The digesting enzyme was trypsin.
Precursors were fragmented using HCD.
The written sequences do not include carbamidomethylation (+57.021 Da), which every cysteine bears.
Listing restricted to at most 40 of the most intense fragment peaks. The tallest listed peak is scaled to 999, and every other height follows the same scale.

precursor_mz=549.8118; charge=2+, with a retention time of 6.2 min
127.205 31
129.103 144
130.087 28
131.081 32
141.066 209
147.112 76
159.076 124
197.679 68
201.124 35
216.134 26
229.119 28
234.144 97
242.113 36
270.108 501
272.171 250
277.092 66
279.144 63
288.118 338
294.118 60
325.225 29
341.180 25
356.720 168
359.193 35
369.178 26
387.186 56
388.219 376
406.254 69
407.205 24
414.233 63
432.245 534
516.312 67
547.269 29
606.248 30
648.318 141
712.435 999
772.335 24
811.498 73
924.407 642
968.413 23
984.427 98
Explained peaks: 129.10 is y1-H2O; 130.09 is y1-NH3; 131.08 is a2; 141.07 is b2-H2O; 147.11 is y1; 159.08 is b2; 201.12 is int. EV-CO; 216.13 is y2-H2O; 229.12 is int. EV; 234.14 is y2; 242.11 is int. PGS; 270.11 is b3-H2O; 288.12 is b3; 325.23 is int. PVK; 356.72 is y7++; 359.19 is a4; 369.18 is b4-H2O; 387.19 is b4; 388.22 is y4; 406.25 is y8++; 516.31 is y5; 712.44 is y7; 811.50 is y8
Leading candidate: GTEVPVKPGSK (prob. 99%)
Modified residues: none
Elemental formula: C48H83N13O16
Calculated monoisotopic mass: 1097.6081 Da
Intensity explained: 62%
Cleavages seen: 7 of 10
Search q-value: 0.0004
Precursor neutral mass: 1097.609 Da
Order not shown by the fragments: G1-T2, P5-V6, P8-G9